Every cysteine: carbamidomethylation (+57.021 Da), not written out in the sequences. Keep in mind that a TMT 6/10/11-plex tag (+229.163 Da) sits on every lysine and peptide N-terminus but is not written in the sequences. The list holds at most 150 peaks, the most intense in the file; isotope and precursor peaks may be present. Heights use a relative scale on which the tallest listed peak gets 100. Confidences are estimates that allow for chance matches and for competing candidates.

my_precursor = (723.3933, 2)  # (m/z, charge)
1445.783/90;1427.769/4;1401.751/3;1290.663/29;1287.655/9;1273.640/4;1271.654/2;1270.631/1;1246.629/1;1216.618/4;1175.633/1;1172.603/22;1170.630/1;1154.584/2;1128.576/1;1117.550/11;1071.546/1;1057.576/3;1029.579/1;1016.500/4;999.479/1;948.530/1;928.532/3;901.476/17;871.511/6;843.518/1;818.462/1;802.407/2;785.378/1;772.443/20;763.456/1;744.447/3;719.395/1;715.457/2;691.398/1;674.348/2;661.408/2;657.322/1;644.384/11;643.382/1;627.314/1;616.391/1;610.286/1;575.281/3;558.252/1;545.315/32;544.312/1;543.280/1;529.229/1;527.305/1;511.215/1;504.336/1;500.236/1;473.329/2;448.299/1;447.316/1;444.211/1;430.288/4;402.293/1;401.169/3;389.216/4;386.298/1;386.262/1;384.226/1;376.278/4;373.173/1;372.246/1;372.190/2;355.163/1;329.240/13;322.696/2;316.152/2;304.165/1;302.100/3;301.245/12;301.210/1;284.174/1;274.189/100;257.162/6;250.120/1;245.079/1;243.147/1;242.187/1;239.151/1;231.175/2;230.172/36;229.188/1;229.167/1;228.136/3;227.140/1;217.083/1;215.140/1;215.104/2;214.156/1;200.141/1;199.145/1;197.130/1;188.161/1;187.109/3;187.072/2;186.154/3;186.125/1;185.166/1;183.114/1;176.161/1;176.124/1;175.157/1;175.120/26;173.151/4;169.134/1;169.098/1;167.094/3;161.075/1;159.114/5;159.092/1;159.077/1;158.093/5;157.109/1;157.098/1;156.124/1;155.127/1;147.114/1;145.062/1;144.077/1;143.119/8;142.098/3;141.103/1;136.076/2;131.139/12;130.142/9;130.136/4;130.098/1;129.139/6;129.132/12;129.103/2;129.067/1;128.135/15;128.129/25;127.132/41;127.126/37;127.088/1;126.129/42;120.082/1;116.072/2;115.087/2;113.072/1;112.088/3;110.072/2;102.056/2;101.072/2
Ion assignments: y1 175.12, y2 274.19, y3 389.22, y5 575.28, y6 674.35, y7 802.41, y8 901.48, y9 1016.50, y10 1117.55, b1 329.24, b2 430.29, b3 545.32, b4 644.38, b5 772.44, b6 871.51, b7 928.53, b8 1057.58, b9 1172.60, y1-H2O 157.11, y1-NH3 158.09, y2-NH3 257.16, y3-NH3 372.19, y5-NH3 558.25, y6-NH3 657.32, y7-NH3 785.38, y9-NH3 999.48, b3-H2O 527.31, b9-H2O 1154.58, a1 301.25, a2 402.29, a4 616.39, a5 744.45, a6 843.52, a8 1029.58, precursor 1445.78, internal VG-CO 129.10, internal VG 157.10, internal GE-CO 159.08, internal GE 187.07, internal DV-CO 187.11, internal VQ-CO 200.14, internal DV 215.10, internal TD 217.08, internal VQ 228.14, internal ED 245.08, internal GED 302.10, internal TDV 316.15, internal VQVG 384.23, internal VGED 401.17, internal TDVQ 444.21, Q immonium 101.07, E immonium 102.06, R-NH3 immonium 112.09, intact tag 230.17, tag reporter 126.13, tag reporter 127.13, tag reporter 127.13, tag reporter 128.13, tag reporter 128.14, tag reporter 129.13, tag reporter 129.14, tag reporter 130.14, tag reporter 130.14, tag reporter 131.14, y1+i 176.12, intact tag+i 231.18
Best candidate: VTDVQVGEDVR 99%
Precursor mass error: -0.3 ppm
Cleavages seen: 10 of 10
Source protein: DUF5666 domain-containing protein (H16_A2157, Q0K9R7)
Observed mass: 1444.772 Da
Order not fixed by the main ion series: none

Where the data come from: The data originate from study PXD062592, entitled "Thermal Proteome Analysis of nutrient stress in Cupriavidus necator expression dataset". The sample under study is from Cupriavidus necator H16. Sample conditions: strain: H16; material: cells. Enzymatic digestion was performed using trypsin. Run on Q Exactive. Fragment m/z values are singly charged equivalents where a charge could be assigned, and as recorded otherwise.